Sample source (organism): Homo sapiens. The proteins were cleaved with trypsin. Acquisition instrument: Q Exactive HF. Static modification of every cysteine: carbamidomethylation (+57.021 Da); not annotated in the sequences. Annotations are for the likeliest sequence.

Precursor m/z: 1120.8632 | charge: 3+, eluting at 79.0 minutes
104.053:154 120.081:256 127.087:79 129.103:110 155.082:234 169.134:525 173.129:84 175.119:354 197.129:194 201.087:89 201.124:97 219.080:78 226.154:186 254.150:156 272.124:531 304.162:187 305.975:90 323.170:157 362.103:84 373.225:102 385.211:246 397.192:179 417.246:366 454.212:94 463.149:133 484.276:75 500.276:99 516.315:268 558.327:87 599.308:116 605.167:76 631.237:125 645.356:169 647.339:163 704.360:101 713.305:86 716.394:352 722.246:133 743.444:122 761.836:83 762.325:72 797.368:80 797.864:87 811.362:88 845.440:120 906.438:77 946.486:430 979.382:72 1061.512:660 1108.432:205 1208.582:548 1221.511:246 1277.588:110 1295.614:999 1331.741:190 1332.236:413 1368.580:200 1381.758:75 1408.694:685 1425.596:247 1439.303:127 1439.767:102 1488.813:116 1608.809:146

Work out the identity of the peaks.
104.053 (immonium M); 120.081 (immonium F); 127.087 (GP-28 internal); 155.082 (GP internal); 169.134 (PV-28 internal); 173.129 (SI-28 internal); 175.119 (y1); 197.129 (PV internal); 201.087 (EA internal); 201.124 (SI internal); 219.080 (MS internal); 254.150 (GPV internal); 304.162 (y2); 362.103 (b3); 417.246 (y3); 463.149 (b4); 500.276 (KEEI internal); 516.315 (y4); 605.167 (b5-18); 645.356 (y5); 713.305 (b12^2); 716.394 (y6); 722.246 (b6); 761.836 (b13^2); 811.362 (b14^2); 845.440 (y7); 946.486 (y8); 979.382 (b8); 1061.512 (y9); 1108.432 (b9); 1208.582 (y10); 1221.511 (b10); 1277.588 (y11-18); 1295.614 (y11); 1368.580 (b11); 1408.694 (y12); 1425.596 (b12); 1608.809 (y14)

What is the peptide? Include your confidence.
DDMTCVKEEIFGPVMSILSFDTEAEVLER [very high, 99%]

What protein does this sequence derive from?
4-trimethylaminobutyraldehyde dehydrogenase (ALDH9A1, P49189), residues 383 to 411.